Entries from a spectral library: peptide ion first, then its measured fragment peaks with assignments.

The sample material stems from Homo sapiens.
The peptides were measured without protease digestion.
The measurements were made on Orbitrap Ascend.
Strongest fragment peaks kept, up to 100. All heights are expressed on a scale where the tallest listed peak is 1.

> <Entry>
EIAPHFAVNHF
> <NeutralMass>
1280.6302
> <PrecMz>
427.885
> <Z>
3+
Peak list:
Masse 110.071 Int. 0.54 <imm. H> | Masse 111.044 Int. 0.02
Masse 120.081 Int. 0.20 <imm. F> | Masse 129.066 Int. 0.19
Masse 133.086 Int. 0.06 | Masse 136.062 Int. 0.03
Masse 136.076 Int. 0.03 | Masse 141.055 Int. 0.01
Masse 141.102 Int. 0.04 <int(AP-CO)> | Masse 156.077 Int. 0.02
Masse 162.103 Int. 0.03 | Masse 166.061 Int. 0.07
Masse 166.086 Int. 0.03 <y1> | Masse 169.097 Int. 0.02 <int(AP)>
Masse 169.134 Int. 0.03 | Masse 170.118 Int. 0.02
Masse 177.112 Int. 0.02 | Masse 187.090 Int. 0.01
Masse 187.107 Int. 0.01 | Masse 191.118 Int. 0.02
Masse 195.123 Int. 0.02 | Masse 197.129 Int. 0.87
Masse 199.097 Int. 0.02 | Masse 207.124 Int. 0.08 <int(PH-CO)>
Masse 212.119 Int. 0.02 | Masse 215.139 Int. 0.24 <a2>
Masse 217.098 Int. 0.01 | Masse 218.056 Int. 0.01
Masse 224.115 Int. 0.01 <int(NH-CO)> | Masse 235.083 Int. 0.03
Masse 235.119 Int. 0.43 <int(PH)> | Masse 239.149 Int. 0.02
Masse 252.109 Int. 0.06 <int(NH)> | Masse 253.093 Int. 0.01
Masse 257.140 Int. 0.12 | Masse 263.103 Int. 0.01
Masse 283.176 Int. 0.02 | Masse 285.135 Int. 0.20 <y2-H2O>
Masse 288.146 Int. 0.08 | Masse 303.146 Int. 0.20 <y2>
Masse 306.157 Int. 0.10 <int(APH)> | Masse 309.133 Int. 0.02
Masse 327.202 Int. 0.02 | Masse 338.161 Int. 0.03
Masse 345.163 Int. 0.01 | Masse 351.178 Int. 0.03 <int(VNH)>
Masse 356.171 Int. 0.03 <int(HFA)> | Masse 358.668 Int. 0.02
Masse 365.124 Int. 0.02 | Masse 371.228 Int. 0.01
Masse 375.143 Int. 0.02 | Masse 382.188 Int. 0.04 <int(PHF)>
Masse 383.135 Int. 0.03 | Masse 384.167 Int. 0.03
Masse 385.221 Int. 0.05 | Masse 394.220 Int. 0.03
Masse 400.163 Int. 0.04 <y3-NH3> | Masse 417.188 Int. 0.12 <y3>
Masse 424.225 Int. 0.03 <b8-H2O^2+> | Masse 436.716 Int. 0.09
Masse 449.241 Int. 0.03 | Masse 453.224 Int. 0.04 <int(APHF)>
Masse 455.239 Int. 0.04 <int(HFAV)> | Masse 475.737 Int. 0.02
Masse 485.243 Int. 0.05 | Masse 496.268 Int. 0.01
Masse 499.229 Int. 0.05 <y4-NH3> | Masse 502.236 Int. 0.02
Masse 516.257 Int. 0.06 <y4> | Masse 524.261 Int. 0.04
Masse 541.289 Int. 0.06 | Masse 552.251 Int. 0.01
Masse 552.296 Int. 0.02 <int(PHFAV)> | Masse 569.284 Int. 0.24
Masse 570.278 Int. 0.03 | Masse 579.269 Int. 0.01
Masse 587.294 Int. 0.26 <y5> | Masse 623.331 Int. 0.02
Masse 641.375 Int. 0.02 | Masse 666.335 Int. 0.09 <int(PHFAVN)>
Masse 677.345 Int. 0.02 <b6-H2O> | Masse 678.348 Int. 0.05
Masse 699.328 Int. 0.01 | Masse 706.343 Int. 0.16
Masse 716.353 Int. 0.03 | Masse 717.337 Int. 0.16 <y6-NH3>
Masse 724.353 Int. 0.10 | Masse 734.363 Int. 0.51 <y6>
Masse 737.374 Int. 0.08 | Masse 803.396 Int. 0.09
Masse 821.404 Int. 0.05 | Masse 836.380 Int. 0.07
Masse 854.399 Int. 0.28 <y7-NH3> | Masse 871.423 Int. 1.00 <y7>
Masse 881.404 Int. 0.11 | Masse 951.451 Int. 0.13 <y8-NH3>
Masse 968.474 Int. 0.46 <y8> | Masse 1004.477 Int. 0.04
Masse 1021.492 Int. 0.05 | Masse 1039.514 Int. 0.17 <y9>
Posterior probability: 99%